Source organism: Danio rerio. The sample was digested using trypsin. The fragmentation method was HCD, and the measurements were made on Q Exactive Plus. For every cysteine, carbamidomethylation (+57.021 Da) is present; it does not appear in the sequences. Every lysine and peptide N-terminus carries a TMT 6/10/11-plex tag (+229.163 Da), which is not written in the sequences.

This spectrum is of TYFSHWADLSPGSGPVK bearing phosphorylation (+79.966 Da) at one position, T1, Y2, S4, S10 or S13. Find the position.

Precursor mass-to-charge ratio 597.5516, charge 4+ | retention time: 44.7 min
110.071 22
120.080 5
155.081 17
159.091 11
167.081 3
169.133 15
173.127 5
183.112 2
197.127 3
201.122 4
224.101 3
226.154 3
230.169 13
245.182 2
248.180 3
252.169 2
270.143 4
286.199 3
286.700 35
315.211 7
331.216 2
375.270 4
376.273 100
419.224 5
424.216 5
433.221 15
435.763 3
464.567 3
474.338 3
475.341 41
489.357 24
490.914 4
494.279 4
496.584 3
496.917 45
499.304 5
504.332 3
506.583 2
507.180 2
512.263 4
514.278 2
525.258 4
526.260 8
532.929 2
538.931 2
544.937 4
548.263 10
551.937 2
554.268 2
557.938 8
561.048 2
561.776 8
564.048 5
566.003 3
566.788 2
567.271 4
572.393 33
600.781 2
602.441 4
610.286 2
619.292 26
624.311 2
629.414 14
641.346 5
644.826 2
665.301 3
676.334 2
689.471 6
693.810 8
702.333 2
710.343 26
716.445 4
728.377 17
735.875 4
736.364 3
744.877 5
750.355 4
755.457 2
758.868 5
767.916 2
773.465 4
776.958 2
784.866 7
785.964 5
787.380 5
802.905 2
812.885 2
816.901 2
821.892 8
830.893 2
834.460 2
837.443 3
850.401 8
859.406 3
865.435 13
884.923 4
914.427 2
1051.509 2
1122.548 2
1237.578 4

The position is S10, as in TYFSHWADLS(ph)PGSGPVK. y7++ at 435.763, y5+ at 716.445 and y6+ at 773.465 will fit S10 but will not fit S13. The modification must be on S10, not on S4, to fit b5++ at 433.221, b8++ at 619.292 and b4+ at 728.377. The fragment evidence, b5++ at 433.221, b8++ at 619.292 and b4+ at 728.377, agrees with S10 but not with Y2.

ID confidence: 99%
Annotation: 110.071 = imm. H | 120.080 = imm. F | 155.081 = internal PG | 159.091 = imm. W | 169.133 = internal PV-CO | 197.127 = internal PV | 230.169 = whole tag | 286.700 = y3++ | 315.211 = y4++ | 331.216 = b1+ | 376.273 = y1+ | 424.216 = b5-H2O++ | 433.221 = b5++ | 435.763 = y7++ | 475.341 = y2+ | 494.279 = b2+ | 526.260 = b6++ | 561.776 = b7++ | 572.393 = y3+ | 610.286 = b8-H2O++ | 619.292 = b8++ | 624.311 = y10-H2O++ | 629.414 = y4+ | 641.346 = b3+ | 710.343 = b10-H3PO4++ | 716.445 = y5+ | 728.377 = b4+ | 755.457 = y6-H2O+ | 758.868 = b11-H3PO4++ | 773.465 = y6+ | 787.380 = b12-H3PO4++ | 821.892 = y13-NH3++ | 830.893 = b13-H3PO4++ | 837.443 = a5+ | 859.406 = b14-H3PO4++ | 865.435 = b5+ | 1051.509 = b6+ | 1122.548 = b7+ | 1237.578 = b8+